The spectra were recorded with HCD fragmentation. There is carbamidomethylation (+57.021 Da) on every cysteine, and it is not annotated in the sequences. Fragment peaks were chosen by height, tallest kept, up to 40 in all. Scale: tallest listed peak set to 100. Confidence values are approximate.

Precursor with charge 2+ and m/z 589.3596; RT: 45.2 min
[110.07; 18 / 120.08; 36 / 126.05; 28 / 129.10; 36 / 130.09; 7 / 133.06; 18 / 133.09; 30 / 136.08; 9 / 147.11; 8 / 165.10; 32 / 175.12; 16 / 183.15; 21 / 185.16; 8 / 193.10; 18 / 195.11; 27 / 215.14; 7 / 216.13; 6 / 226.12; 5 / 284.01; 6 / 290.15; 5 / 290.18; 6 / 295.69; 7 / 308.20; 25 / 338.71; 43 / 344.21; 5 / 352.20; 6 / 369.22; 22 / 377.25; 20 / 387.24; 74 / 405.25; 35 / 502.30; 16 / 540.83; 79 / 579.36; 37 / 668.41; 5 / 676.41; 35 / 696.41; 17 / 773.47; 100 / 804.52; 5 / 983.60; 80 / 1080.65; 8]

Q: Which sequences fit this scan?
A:
#1 PPPLPPPLPPR (99%)

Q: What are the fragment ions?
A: 773.47 y7 | 983.60 y9 | 540.83 y10++ | 387.24 y7++ | 338.71 y6++ | 579.36 y5 | 676.41 y6 | 405.25 b4 | 195.11 b2 | 308.20 internal-PPL | 369.22 y3 | 377.25 a4 | 696.41 b7 | 175.12 y1 | 502.30 b5 | 1080.65 y10 | 352.20 y3-NH3 | 290.18 y5++ | 668.41 a7

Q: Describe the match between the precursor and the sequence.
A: The mass error is +2.3 ppm, as the calculated m/z is 589.3582.